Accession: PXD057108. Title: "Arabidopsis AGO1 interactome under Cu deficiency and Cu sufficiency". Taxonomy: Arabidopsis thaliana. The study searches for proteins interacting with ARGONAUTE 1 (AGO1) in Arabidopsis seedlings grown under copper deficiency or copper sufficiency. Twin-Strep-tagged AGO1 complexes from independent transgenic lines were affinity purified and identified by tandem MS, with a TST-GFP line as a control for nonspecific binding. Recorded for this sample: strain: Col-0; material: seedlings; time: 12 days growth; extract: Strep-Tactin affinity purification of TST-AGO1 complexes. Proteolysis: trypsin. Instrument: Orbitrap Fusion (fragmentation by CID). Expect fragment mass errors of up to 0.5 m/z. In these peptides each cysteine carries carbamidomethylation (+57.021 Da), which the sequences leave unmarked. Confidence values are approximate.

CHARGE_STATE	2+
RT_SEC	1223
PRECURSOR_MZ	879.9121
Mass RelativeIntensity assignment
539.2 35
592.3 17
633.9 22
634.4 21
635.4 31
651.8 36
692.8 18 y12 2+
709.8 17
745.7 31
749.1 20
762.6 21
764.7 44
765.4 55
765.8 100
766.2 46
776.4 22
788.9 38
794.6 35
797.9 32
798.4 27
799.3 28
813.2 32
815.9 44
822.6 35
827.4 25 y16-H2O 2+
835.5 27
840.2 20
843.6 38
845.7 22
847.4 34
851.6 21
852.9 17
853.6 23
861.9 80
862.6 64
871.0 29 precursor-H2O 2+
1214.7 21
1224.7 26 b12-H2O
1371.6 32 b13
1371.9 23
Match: SSSGGTEHIEKEEPSGK (low, 60%)
Precursor neutral mass: 1757.810 Da